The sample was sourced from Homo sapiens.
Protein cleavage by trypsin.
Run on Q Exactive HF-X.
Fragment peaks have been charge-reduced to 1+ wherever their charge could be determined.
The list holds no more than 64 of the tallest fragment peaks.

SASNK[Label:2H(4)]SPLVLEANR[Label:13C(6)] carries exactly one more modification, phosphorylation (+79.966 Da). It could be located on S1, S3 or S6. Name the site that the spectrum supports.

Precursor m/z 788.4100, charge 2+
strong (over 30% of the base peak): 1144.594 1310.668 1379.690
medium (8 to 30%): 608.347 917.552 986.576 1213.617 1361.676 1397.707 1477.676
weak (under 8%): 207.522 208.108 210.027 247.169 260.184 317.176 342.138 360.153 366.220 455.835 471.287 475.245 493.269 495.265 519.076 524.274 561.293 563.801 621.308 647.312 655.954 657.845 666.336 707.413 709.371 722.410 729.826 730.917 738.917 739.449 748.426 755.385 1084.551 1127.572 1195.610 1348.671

S6 is the modified position, so the peptide reads SASNK[Label:2H(4)]S[Phospho]PLVLEANR[Label:13C(6)]. Modification at S6 explains b4 at 360.153 and y9 at 1084.551; modification at S3 does not. Localization to S6 is in line with b4 at 360.153, y12^2+ at 709.371 and y9 at 1084.551; localization to S1 is not.

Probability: 0.99
Fragment matches: 342.14 is b4-H2O, 360.15 is b4, 366.22 is y3, 475.25 is b5-NH3, 495.27 is y4, 561.29 is b6-H3PO4, 608.35 is y5, 707.41 is y6, 709.37 is y12^2+, 917.55 is y8, 986.58 is y9-H3PO4, 1084.55 is y9